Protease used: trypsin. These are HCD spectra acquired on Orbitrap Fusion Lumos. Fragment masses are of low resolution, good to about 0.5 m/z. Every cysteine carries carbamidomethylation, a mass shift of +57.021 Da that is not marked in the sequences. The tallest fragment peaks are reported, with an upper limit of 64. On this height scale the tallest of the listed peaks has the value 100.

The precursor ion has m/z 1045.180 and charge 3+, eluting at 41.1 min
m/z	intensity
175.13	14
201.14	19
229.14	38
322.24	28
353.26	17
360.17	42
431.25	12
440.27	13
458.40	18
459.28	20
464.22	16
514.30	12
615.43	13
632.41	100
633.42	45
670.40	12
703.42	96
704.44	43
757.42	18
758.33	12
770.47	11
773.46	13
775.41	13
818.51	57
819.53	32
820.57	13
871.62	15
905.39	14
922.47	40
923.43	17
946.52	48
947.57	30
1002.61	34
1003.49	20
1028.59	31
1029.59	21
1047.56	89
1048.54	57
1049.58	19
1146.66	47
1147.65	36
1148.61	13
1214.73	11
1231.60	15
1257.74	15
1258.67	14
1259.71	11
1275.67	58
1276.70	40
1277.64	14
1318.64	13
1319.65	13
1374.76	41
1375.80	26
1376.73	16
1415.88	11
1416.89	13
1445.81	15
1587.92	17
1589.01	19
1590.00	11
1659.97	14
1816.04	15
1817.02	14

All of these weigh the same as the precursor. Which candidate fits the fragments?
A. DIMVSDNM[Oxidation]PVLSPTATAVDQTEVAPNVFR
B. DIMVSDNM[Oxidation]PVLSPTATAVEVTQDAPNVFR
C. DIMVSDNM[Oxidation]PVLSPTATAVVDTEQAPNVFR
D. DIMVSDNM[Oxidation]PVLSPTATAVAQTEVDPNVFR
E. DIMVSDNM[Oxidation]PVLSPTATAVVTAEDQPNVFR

B = DIMVSDNM[Oxidation]PVLSPTATAVEVTQDAPNVFR.

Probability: 99%
Marked peaks: 175.13 (y1) | 201.14 (a2) | 229.14 (b2) | 322.24 (y2) | 360.17 (b3) | 431.25 (a4) | 459.28 (b4) | 615.43 (y5-NH3) | 632.41 (y5) | 633.42 (y5 isotope) | 703.42 (y6) | 704.44 (y6 isotope) | 757.42 (b7-H2O) | 775.41 (b7) | 818.51 (y7) | 819.53 (y7 isotope) | 871.62 (b17-H2O++) | 905.39 (b8-NH3) | 922.47 (b8) | 923.43 (b8 isotope) | 946.52 (y8) | 947.57 (y8 isotope) | 1047.56 (y9) | 1048.54 (y9 isotope) | 1146.66 (y10) | 1147.65 (y10 isotope) | 1231.60 (b11) | 1257.74 (y11-H2O) | 1275.67 (y11) | 1276.70 (y11 isotope) | 1318.64 (b12) | 1319.65 (b12 isotope) | 1374.76 (y12) | 1375.80 (y12 isotope) | 1445.81 (y13) | 1587.92 (b15) | 1589.01 (b15 isotope) | 1816.04 (y17) | 1817.02 (y17 isotope)